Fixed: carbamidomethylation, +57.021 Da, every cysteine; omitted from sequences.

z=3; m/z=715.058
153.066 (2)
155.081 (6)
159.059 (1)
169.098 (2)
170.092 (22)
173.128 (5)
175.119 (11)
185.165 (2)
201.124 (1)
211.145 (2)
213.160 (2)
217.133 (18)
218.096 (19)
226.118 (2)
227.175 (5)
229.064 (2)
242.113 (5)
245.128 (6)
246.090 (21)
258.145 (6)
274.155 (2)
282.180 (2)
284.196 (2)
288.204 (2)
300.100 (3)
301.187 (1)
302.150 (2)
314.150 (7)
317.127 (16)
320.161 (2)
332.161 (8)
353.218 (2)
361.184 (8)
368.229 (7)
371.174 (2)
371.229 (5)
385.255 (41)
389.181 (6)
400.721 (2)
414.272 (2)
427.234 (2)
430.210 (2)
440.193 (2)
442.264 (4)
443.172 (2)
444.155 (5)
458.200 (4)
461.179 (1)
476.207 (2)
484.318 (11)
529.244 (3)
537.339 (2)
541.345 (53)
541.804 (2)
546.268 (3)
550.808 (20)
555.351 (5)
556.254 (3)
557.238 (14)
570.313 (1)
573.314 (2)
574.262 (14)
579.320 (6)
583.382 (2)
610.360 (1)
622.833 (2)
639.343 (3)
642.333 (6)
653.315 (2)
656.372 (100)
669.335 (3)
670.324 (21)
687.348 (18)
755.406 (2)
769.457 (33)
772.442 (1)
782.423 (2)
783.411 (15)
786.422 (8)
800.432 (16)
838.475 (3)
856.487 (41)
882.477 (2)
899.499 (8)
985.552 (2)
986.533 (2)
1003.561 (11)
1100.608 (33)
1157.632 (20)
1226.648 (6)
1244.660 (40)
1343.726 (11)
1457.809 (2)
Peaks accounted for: 175.119 (y1 +R), 288.204 (y2 +L), 385.255 (y3 +P), 541.345 (y5 +GV), 656.372 (y6 +N(+0.98)), 769.457 (y7 +L), 856.487 (y8 +S), 1003.561 (y9 +F), 1100.608 (y10 +P), 550.808 (y10++), 1157.632 (y11 +G), 579.320 (y11++), 1244.660 (y12 +S), 622.833 (y12++), 1343.726 (y13 +V), 246.090 (b2 +NM), 317.127 (b3 +A), 461.179 (b5 +SG), 574.262 (b6 +L), 687.348 (b7 +L), 800.432 (b8 +L), 899.499 (b9 +V), 986.533 (b10 +S), 368.229 (y3-NH3), 639.343 (y6-NH3), 838.475 (y8-H2O), 985.552 (y9-H2O), 541.804 (y10-H2O++), 570.313 (y11-H2O++), 1226.648 (y12-H2O), 229.064 (b2-NH3), 300.100 (b3-NH3), 443.172 (b5-H2O), 444.155 (b5-NH3), 556.254 (b6-H2O), 557.238 (b6-NH3), 669.335 (b7-H2O), 670.324 (b7-NH3), 782.423 (b8-H2O), 783.411 (b8-NH3), 882.477 (b9-NH3), 218.096 (a2), 546.268 (a6), 772.442 (a8), 155.081 (internal GP), 173.128 (internal SL-CO), 185.165 (internal LV-CO), 201.124 (internal SL), 211.145 (internal PL), 213.160 (internal LV), 217.133 (internal PF-CO), 227.175 (internal LL), 242.113 (internal SGP), 245.128 (internal PF), 258.145 (internal SGL), 284.196 (internal GLL), 302.150 (internal GPF), 314.150 (internal PFS-H2O), 332.161 (internal PFS), 371.229 (internal SGLL), 389.181 (internal SGPF)
Possible peptides:
- NMASGLLLVSGPFSLN(+0.98)GVPLR: 0.99
Modified residues: deamidation on N16
Elemental formula: C96H159N25O28S
Monoisotopic mass: 2142.1507 Da
Backbone bonds with an ion: 17 of 20
Precursor neutral mass: 2142.152 Da
Order not fixed by the main ion series: N1-M2, S4-G5, G17-V18

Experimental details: Source species: Nezara viridula. Recorded for this sample: material: salivary glands; sex and stage: mature female; extract: soluble protein extract, trypsin digest. Protease: trypsin. The data come from Q Exactive Plus.